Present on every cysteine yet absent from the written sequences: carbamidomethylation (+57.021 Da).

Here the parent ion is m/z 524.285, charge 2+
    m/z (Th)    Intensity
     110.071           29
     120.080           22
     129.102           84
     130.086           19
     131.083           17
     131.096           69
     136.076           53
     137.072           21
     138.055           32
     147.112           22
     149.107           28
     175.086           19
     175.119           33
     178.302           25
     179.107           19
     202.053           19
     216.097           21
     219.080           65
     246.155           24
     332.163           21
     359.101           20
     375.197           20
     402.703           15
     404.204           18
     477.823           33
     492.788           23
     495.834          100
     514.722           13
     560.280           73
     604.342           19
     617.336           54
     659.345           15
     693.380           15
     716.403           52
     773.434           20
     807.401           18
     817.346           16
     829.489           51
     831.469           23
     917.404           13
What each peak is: -
Shortlist: unknown
Measured neutral mass: 1046.555 Da

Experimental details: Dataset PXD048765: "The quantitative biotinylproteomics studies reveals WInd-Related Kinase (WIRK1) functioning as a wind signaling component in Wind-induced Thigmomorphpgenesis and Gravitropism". Sample source (organism): Arabidopsis thaliana. The sample: material: aerial parts; treatment: wind 4 m/s for 5 min; genotype: MKK1-TurboID transgenic. Spectrometer: Orbitrap Fusion Lumos.